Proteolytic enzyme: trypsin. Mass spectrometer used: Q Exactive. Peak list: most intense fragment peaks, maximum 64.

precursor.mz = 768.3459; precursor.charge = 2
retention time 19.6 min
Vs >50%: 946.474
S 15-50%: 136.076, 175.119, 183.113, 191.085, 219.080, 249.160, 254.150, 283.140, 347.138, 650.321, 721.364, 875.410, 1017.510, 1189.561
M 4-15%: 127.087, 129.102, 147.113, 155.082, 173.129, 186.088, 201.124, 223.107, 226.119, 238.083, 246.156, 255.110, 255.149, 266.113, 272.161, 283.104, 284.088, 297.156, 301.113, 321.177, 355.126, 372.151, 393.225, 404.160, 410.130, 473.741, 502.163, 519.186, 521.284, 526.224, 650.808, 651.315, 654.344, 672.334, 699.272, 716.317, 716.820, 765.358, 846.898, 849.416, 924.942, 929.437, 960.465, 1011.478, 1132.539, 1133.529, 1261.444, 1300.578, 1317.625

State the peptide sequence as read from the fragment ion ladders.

The precursor, m/z 768.3459 with charge state 2+, has neutral mass 1534.677 Da.

Here is the y series, read from the C-terminus and starting from water plus a proton (19.018):
y1 175.119: +156.101 = R
y2 246.156: +71.037 = A
y3 393.225: +147.069 = F
y4 521.284: +128.059 = Q
y5 650.321: +129.037 = E
y6 721.364: +71.043 = A
y7 849.416: +128.052 = Q
y8 946.474: +97.058 = P
y9 1017.510: +71.036 = A
y10 1132.539: +115.029 = D
y11 1189.561: +57.022 = G
y12 1317.625: +128.064 = Q
The last y ion falls 218.06 short of MH+, which corresponds to perhaps A + M(+15.99), or M + S (order unknown)

b ions: N-terminus first, starting mass one proton (1.007):
b2 219.080: +218.073 = perhaps A + M(+15.99), or M + S (order unknown)
b3 347.138: +128.058 = Q
b4 404.160: +57.022 = G
b5 519.186: +115.026 = D

The steps fix (218.073 Da)QGDAPQAEQFAR, where a mass stands for residues that they leave open.

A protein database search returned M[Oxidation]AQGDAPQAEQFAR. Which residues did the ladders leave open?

218.073 Da is M[Oxidation]A, whose residues add up to 218.073.
Total: 1534.683 Da calculated, 1534.677 Da from the precursor.

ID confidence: almost certain, 99%
Interpreted peaks: {"175.119": "y1", "246.156": "y2", "393.225": "y3", "521.284": "y4", "650.321": "y5", "721.364": "y6", "849.416": "y7", "946.474": "y8", "473.741": "y8²⁺", "1017.510": "y9", "1132.539": "y10", "1189.561": "y11", "1317.625": "y12", "219.080": "b2", "347.138": "b3", "404.160": "b4", "519.186": "b5", "155.082": "b2-CH4SO", "283.140": "b3-CH4SO", "502.163": "b5-NH3", "526.224": "b6-CH4SO", "191.085": "a2", "186.088": "int QG", "226.119": "int PQ", "297.156": "int APQ", "301.113": "int QGD", "372.151": "int AQGD"}